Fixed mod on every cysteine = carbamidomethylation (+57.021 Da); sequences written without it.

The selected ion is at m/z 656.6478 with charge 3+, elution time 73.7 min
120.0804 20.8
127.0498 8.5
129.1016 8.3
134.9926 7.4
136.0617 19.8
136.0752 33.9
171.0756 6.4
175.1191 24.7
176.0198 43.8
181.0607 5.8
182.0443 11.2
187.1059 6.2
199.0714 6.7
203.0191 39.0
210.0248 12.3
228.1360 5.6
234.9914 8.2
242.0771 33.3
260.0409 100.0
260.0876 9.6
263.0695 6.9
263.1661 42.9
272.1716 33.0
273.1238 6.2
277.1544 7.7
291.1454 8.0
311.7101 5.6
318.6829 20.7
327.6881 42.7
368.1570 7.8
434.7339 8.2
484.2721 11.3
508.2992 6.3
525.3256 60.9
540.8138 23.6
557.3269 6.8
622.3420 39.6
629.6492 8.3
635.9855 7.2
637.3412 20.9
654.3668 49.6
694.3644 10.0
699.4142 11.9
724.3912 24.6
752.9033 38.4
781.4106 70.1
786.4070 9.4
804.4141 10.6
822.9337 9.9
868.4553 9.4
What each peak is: y1 +R (175.12), y2 +P (272.17), y4 +PR (525.33), y4²⁺ (263.17), y5 +E (654.37), y5²⁺ (327.69), y7 +VD (868.46), y7²⁺ (434.73), y8²⁺ +V (484.27), y9²⁺ +L (540.81), y10²⁺ +Y (622.34), y12²⁺ +GF (724.39), y13²⁺ +G (752.90), y14²⁺ +G (781.41), b3 +GSD (260.09), y4-NH3 (508.30), y5-NH3 (637.34), y5-H2O²⁺ (318.68), b2-H2O (127.05), b3-H2O (242.08), internal DM[Oxidation] (263.07), internal YL (277.15), Imm-F (120.08), Imm-Y (136.08)
What it could be:
- GSDM[Oxidation]GGGFYLVVDEPRPR 99%
PTMs: oxidation on M4
Theoretical neutral mass: 1966.9207 Da
Matched intensity: 63%
Bond coverage: 12 of 17
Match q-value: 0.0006
Order not fixed by the main ion series: G1-D3, G7-F8, V12-D13, P15-R16

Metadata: The biological source of the sample is Arabidopsis thaliana. The study looks for proteins that interact with the cellulose synthase complex in Arabidopsis. It uses GFP-Trap co-immunoprecipitation from seedlings expressing YFP-CESA6 as bait, with a plasma membrane marker, LTi6b-GFP, as the control, followed by LC-MS/MS. The sample: material: seedlings; genotype: expressing LTi6b-GFP; treatment: control bait LTi6b-GFP; time: 10 days old; extract: GFP-Trap immunoprecipitation, on-bead trypsin digest. Protease: trypsin. The instrument was Q Exactive, and the fragmentation method was HCD.